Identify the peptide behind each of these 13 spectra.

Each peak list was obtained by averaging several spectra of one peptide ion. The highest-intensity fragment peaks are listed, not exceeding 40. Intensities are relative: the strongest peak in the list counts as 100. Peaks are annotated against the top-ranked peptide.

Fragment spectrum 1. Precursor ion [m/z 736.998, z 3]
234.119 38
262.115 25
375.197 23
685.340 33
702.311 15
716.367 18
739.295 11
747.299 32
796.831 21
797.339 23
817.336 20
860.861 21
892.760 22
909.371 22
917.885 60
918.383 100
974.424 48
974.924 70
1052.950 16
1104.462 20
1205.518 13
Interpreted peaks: 702.311 = y6; 817.336 = y7 +D; 918.383 = y8 +T; 1104.462 = y9 +W; 1205.518 = y10 +T; 747.299 = y12^2 +C(cam)Q; 796.831 = y13^2 +V; 860.861 = y14^2 +Q; 917.885 = y15^2 +N; 974.424 = y16^2 +I; 262.115 = b2 +NF; 375.197 = b3 +I; 716.367 = b6 +NQV; 909.371 = y15-NH3^2; 234.119 = a2; 797.339 = y13^2 13C; 974.924 = y16^2 13C
Putative peptide: NFINQVC(cam)QTWTDEHMASK 0.99
Modified residues: carbamidomethylation on C7
Explained intensity: 87%
Backbone bonds with an ion: 10 of 17

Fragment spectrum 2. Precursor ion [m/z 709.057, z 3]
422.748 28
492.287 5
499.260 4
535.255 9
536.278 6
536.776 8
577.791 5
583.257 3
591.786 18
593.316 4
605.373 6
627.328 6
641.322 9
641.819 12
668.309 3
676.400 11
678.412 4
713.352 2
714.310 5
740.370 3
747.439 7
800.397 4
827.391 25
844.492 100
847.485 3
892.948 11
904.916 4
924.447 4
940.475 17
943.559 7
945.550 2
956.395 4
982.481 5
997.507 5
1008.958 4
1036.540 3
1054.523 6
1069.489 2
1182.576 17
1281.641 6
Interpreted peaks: 492.287 = y4; 605.373 = y5 +L; 676.400 = y6 +A; 747.439 = y7 +A; 844.492 = y8 +P; 422.748 = y8^2; 943.559 = y9 +V; 593.316 = y17^3; 714.310 = b6; 827.391 = b7 +I; 940.475 = b8 +I; 997.507 = b9 +G; 499.260 = b9^2; 1054.523 = b10 +G; 1182.576 = b11 +Q; 591.786 = b11^2; 1281.641 = b12 +V; 641.322 = b12^2; 641.819 = b12^2 13C
Putative peptide: LSFHDNIIGGQVPAALGFLR 0.99
Modified residues: none
Explained intensity: 75%
Backbone bonds with an ion: 12 of 19

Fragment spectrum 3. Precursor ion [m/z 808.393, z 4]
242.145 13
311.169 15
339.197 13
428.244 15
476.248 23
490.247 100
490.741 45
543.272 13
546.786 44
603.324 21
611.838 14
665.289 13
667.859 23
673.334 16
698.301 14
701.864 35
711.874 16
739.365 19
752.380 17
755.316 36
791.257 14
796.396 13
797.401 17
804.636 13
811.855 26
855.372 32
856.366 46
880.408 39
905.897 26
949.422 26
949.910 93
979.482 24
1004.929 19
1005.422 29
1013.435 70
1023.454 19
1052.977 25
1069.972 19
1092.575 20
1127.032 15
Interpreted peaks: 543.272 = y5; 1023.454 = y9; 755.316 = y14^2; 811.855 = y15^2 +L; 855.372 = y16^2 +S; 905.897 = y17^2 +T; 949.422 = y18^2 +S; 1013.435 = y19^2 +Q; 1069.972 = y20^2 +L; 428.244 = b5; 880.408 = b9; 979.482 = b10 +V; 490.247 = b10^2; 1092.575 = b11 +L; 546.786 = b11^2; 603.324 = b12^2 +L; 1005.422 = y9-H2O; 1004.929 = y19-NH3^2; 339.197 = b4-H2O; 701.864 = b14-H2O^2; 752.380 = b15-H2O^2; 796.396 = b16-NH3^2; 242.145 = LQ internal; 490.741 = b10^2 13C
Putative peptide: LGVSASHNNVLLQSTSLDNADAPMDHATHSK 0.90
Modified residues: none
Explained intensity: 66%
Backbone bonds with an ion: 12 of 30

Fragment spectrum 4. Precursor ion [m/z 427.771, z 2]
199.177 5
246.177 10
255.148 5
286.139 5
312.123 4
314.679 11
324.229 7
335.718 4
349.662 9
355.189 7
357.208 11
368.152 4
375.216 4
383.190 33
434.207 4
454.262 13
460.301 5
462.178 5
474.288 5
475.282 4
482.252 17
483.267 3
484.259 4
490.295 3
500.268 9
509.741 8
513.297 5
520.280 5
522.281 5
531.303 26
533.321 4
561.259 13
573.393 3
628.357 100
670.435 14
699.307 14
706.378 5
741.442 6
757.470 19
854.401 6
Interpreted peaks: 246.177 = y2 +VK; 375.216 = y3 +E; 474.288 = y4 +V; 531.303 = y5 +G; 628.357 = y6 +P; 314.679 = y6^2; 741.442 = y7 +L; 324.229 = b3 +LLP; 357.208 = y3-H2O; 513.297 = y5-H2O; 199.177 = a2; 286.139 = GVE internal; 383.190 = PGVE internal; 482.252 = PGVEV internal
Putative peptide: LLPGVEVK 0.99
Modified residues: none
Explained intensity: 58%
Backbone bonds with an ion: 6 of 7

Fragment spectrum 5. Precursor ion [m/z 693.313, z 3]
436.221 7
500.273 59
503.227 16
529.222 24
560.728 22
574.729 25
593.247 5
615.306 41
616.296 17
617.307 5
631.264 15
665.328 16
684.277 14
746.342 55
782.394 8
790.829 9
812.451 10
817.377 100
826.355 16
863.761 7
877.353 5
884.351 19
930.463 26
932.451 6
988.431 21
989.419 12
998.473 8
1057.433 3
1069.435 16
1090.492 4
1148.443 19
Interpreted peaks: 500.273 = y4; 615.306 = y5 +D; 746.342 = y6 +M; 817.377 = y7 +A; 930.463 = y8 +I; 1090.492 = y9 +C(cam); 436.221 = b4; 665.328 = b7 +TAG; 988.431 = b9 +C(cam)Y; 1148.443 = b10 +C(cam); 574.729 = b10^2; 631.264 = b11^2 +I; 989.419 = b9 13C
Putative peptide: LNAHTAGC(cam)YC(cam)IAMDPLDR 0.90
Modified residues: carbamidomethylation on C8 and carbamidomethylation on C10
Explained intensity: 65%
Backbone bonds with an ion: 8 of 17

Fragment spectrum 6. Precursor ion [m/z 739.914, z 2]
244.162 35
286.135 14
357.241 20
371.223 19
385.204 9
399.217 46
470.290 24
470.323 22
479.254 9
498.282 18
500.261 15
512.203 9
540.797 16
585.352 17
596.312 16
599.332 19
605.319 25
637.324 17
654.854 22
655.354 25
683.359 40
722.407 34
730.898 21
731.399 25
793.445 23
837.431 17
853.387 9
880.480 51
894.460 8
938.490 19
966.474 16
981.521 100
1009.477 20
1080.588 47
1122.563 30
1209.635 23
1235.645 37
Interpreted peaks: 244.162 = y2 +PK; 357.241 = y3 +L; 470.323 = y4 +L; 585.352 = y5 +D; 722.407 = y6 +H; 793.445 = y7 +A; 880.480 = y8 +S; 981.521 = y9 +T; 1080.588 = y10 +V; 540.797 = y10^2; 1209.635 = y11 +E; 605.319 = y11^2; 654.854 = y12^2 +V; 683.359 = y13^2 +G; 399.217 = b4; 498.282 = b5 +V; 599.332 = b6 +T; 894.460 = b9 +SAH; 1009.477 = b10 +D; 1122.563 = b11 +L; 1235.645 = b12 +L; 596.312 = y11-H2O^2; 371.223 = a4; 470.290 = a5; 730.898 = precursor-H2O^2; 731.399 = precursor-NH3^2; 286.135 = GVE internal; 385.204 = GVEV internal; 479.254 = HDLL internal; 655.354 = y12^2 13C
Putative peptide: LGVEVTSAHDLLPK 0.99
Modified residues: none
Explained intensity: 89%
Backbone bonds with an ion: 12 of 13

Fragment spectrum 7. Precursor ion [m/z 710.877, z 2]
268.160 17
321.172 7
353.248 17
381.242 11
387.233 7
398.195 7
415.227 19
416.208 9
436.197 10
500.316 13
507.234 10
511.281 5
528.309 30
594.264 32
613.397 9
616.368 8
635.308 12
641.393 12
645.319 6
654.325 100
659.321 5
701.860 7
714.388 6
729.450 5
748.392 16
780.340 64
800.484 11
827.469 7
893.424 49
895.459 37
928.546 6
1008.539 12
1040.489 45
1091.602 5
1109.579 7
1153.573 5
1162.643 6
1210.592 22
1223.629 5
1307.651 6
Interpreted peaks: 321.172 = y3 +SSK; 436.197 = y4 +D; 507.234 = y5 +A; 594.264 = y6 +S; 780.340 = y7 +W; 893.424 = y8 +I; 1040.489 = y9 +F; 1153.573 = y10 +L; 1210.592 = y11 +G; 1307.651 = y12 +P; 654.325 = y12^2; 268.160 = b3 +LPG; 381.242 = b4 +L; 528.309 = b5 +F; 641.393 = b6 +I; 827.469 = b7 +W; 645.319 = y12-H2O^2; 353.248 = a4; 500.316 = a5; 613.397 = a6; 701.860 = precursor-H2O^2; 415.227 = PGLF internal; 714.388 = PGLFIW internal
Putative peptide: LPGLFIWSADSSK 0.99
Modified residues: none
Explained intensity: 76%
Backbone bonds with an ion: 10 of 12

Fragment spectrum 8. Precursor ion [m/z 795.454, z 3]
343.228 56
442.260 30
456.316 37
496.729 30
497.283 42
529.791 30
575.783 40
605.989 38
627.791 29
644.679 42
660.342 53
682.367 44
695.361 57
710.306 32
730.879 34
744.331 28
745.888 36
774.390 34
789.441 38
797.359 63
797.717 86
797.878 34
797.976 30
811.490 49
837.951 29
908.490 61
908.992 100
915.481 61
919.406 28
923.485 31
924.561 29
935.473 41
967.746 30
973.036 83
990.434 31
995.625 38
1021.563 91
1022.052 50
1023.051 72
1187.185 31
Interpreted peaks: 343.228 = y3 +PVK; 456.316 = y4 +I; 811.490 = y8; 924.561 = y9 +L; 995.625 = y10 +A; 682.367 = y13^2 +C(cam)HA; 908.490 = y19^2; 1022.052 = y21^2 +VK; 695.361 = b14^2; 730.879 = b15^2 +A; 915.481 = b19^2; 1021.563 = b21^2 +VI; 789.441 = precursor-H2O^3; 908.992 = y19^2 13C
Putative peptide: LLDVKPGGAAVC(cam)HAALGAQVIPVK 0.90
Modified residues: carbamidomethylation on C12
Explained intensity: 41%
Backbone bonds with an ion: 9 of 23

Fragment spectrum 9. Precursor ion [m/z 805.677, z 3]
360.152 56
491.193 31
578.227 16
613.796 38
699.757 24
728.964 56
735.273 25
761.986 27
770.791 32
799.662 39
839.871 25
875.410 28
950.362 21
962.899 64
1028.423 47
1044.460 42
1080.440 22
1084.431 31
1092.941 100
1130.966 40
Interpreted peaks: 875.410 = y7; 962.899 = y17^2; 1028.423 = y18^2 +M; 1092.941 = y19^2 +E; 728.964 = y19^3; 761.986 = y20^3 +V; 360.152 = b3 +MVE; 491.193 = b4 +M; 578.227 = b5 +S; 699.757 = b12^2; 735.273 = b13^2 +A; 770.791 = b14^2 +A; 1084.431 = y19-NH3^2; 799.662 = precursor-H2O^3
Putative peptide: MVEMSC(cam)AEHDAHAAETQFLTH 0.90
Modified residues: carbamidomethylation on C6
Explained intensity: 75%
Backbone bonds with an ion: 8 of 20

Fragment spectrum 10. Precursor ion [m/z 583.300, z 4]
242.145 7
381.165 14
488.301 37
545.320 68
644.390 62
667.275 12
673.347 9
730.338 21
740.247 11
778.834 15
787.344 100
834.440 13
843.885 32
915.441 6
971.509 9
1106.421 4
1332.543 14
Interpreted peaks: 488.301 = y4; 545.320 = y5 +G; 644.390 = y6 +V; 242.145 = b2 +LQ; 834.440 = b7; 971.509 = b8 +H; 787.344 = b13^2; 843.885 = b14^2 +I; 778.834 = b13-NH3^2; 381.165 = HGW internal
Putative peptide: LQNIDHLHGWEDDIVGLVEK 0.90
Modified residues: none
Explained intensity: 82%
Backbone bonds with an ion: 7 of 19

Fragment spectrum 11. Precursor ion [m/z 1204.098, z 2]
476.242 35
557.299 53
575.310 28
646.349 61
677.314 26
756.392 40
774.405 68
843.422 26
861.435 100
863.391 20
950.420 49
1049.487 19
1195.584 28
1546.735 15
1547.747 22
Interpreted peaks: 677.314 = y6; 863.391 = y7 +W; 950.420 = y8 +S; 1049.487 = y9 +V; 1546.735 = y14; 476.242 = b4; 575.310 = b5 +V; 646.349 = b6 +A; 774.405 = b8 +GA; 861.435 = b9 +S; 557.299 = b5-H2O; 756.392 = b8-H2O; 843.422 = b9-H2O; 1547.747 = y14 13C
Putative peptide: NFITVAGASPEATVVSWDNTATR 0.90
Modified residues: none
Explained intensity: 95%
Backbone bonds with an ion: 9 of 22

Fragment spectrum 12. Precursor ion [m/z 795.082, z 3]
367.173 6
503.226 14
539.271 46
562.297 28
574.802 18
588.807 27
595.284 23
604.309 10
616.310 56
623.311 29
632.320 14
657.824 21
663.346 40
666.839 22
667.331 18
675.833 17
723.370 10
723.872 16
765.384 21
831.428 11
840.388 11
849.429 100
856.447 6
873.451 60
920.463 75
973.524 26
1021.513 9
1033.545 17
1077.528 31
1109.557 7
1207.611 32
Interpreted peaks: 562.297 = y5; 663.346 = y6 +T; 849.429 = y7 +W; 920.463 = y8 +A; 1033.545 = y9 +L; 1207.611 = y11 +SS; 604.309 = y11^2; 503.226 = b4; 616.310 = b5 +L; 873.451 = b8 +SGL; 1077.528 = b10 +FG; 539.271 = b10^2; 588.807 = b11^2 +V; 632.320 = b12^2 +S; 675.833 = b13^2 +S; 831.428 = y7-H2O; 623.311 = b12-H2O^2; 666.839 = b13-H2O^2; 667.331 = b13-NH3^2; 723.370 = b14-H2O^2; 723.872 = b14-NH3^2
Putative peptide: LN(deam)HHLSGLFGVSSLAWTGHLVH 0.99
Modified residues: deamidation on N2
Explained intensity: 82%
Backbone bonds with an ion: 11 of 21

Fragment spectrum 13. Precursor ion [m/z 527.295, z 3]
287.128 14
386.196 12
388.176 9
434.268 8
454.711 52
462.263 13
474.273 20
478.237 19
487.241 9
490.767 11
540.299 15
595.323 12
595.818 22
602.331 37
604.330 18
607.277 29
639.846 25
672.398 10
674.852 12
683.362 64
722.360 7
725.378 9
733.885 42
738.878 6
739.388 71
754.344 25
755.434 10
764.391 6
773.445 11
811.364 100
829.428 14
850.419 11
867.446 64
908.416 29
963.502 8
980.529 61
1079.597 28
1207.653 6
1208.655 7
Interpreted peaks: 474.273 = y3 +WLR; 602.331 = y4 +Q; 739.388 = y5 +H; 867.446 = y6 +Q; 980.529 = y7 +L; 490.767 = y7^2; 1079.597 = y8 +V; 540.299 = y8^2; 1207.653 = y9 +Q; 604.330 = y9^2; 639.846 = y10^2 +A; 683.362 = y11^2 +S; 733.885 = y12^2 +T; 722.360 = y5-NH3; 850.419 = y6-NH3; 963.502 = y7-NH3; 595.818 = y9-NH3^2; 674.852 = y11-NH3^2; 725.378 = y12-NH3^2; 287.128 = SAQ internal; 386.196 = SAQV internal; 388.176 = TSAQ internal; 1208.655 = y9 13C
Putative peptide: LTSAQVLQHQWLR 0.99
Modified residues: none
Explained intensity: 62%
Backbone bonds with an ion: 10 of 12

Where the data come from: The sample was taken from Zea mays. Fragmentation mode: CID.